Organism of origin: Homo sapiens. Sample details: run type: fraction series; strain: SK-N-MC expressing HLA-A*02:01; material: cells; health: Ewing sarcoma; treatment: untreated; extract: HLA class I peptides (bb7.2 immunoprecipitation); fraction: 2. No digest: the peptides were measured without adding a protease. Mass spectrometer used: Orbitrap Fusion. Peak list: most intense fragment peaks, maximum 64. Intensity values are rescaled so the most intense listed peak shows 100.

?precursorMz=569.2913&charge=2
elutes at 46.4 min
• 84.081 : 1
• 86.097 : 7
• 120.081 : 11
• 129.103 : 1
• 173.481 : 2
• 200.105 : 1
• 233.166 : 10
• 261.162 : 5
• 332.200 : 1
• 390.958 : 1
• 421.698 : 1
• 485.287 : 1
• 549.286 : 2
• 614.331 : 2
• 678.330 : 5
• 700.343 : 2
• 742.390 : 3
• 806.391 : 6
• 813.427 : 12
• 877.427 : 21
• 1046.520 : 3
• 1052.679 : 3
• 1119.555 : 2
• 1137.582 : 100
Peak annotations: 549.286 (y_4), 678.330 (y_5), 806.391 (y_6), 877.427 (y_7), 261.162 (b_2), 332.200 (b_3), 485.287 (y_4-CH4SO), 614.331 (y_5-CH4SO), 742.390 (y_6-CH4SO), 813.427 (y_7-CH4SO), 233.166 (a_2), 1137.582 (precursor), 86.097 (immonium L/I), 120.081 (immonium F)
What it could be:
1) FLAQENM[Oxidation]RL, probability 0.99
Modified residues: oxidation on M7 | Formula: C49H80N14O15S | Theoretical neutral mass: 1136.5648 Da | Mass error: +2.8 ppm | Backbone bonds with an ion: 4 of 8 | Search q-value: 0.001 | Source protein: E3 ubiquitin-protein ligase BRE1A (RNF20, Q5VTR2) | Taxon: Homo sapiens | Observed mass: 1136.568 Da